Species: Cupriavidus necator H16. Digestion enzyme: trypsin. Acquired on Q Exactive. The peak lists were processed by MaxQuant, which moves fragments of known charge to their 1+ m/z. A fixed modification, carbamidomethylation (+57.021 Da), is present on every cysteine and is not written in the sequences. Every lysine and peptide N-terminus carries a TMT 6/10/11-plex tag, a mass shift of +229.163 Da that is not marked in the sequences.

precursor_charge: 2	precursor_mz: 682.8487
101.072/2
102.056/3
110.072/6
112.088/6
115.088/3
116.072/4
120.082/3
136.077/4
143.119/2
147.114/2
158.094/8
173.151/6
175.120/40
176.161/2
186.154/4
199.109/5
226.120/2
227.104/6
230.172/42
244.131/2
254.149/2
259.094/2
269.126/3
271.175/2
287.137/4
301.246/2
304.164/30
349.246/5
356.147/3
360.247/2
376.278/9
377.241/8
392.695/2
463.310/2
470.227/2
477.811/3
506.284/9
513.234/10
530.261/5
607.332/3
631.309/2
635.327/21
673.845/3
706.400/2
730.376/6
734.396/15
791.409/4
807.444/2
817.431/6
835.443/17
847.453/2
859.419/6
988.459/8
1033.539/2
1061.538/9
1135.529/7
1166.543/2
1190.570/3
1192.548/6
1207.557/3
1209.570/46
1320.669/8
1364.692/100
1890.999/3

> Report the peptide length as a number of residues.
The peptide has 9 residues.

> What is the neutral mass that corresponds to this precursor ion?
The neutral mass is 1363.683 Da, from (m/z − 1.00728) × 2.

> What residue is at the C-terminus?
R (arginine).

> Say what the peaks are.
102.056 is imm(E), 112.088 is imm(R-NH3), 120.082 is imm(F), 158.094 is y1-NH3, 175.120 is y1, 199.109 is internal TP, 227.104 is internal PE, 230.172 is whole tag, 259.094 is internal EE, 287.137 is y2-NH3, 304.164 is y2, 349.246 is a1, 356.147 is internal PEE, 377.241 is b1, 506.284 is b2, 513.234 is y4-NH3, 530.261 is y4, 607.332 is a3, 631.309 is y5, 635.327 is b3, 673.845 is prec-H2O^2+, 706.400 is a4, 730.376 is y6, 734.396 is b4, 807.444 is a5, 817.431 is b5-H2O, 835.443 is b5, 859.419 is y7, 988.459 is y8, 1033.539 is a7, 1061.538 is b7, 1190.570 is b8, 1364.692 is prec

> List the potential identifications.
1) FEEVTPEER 99%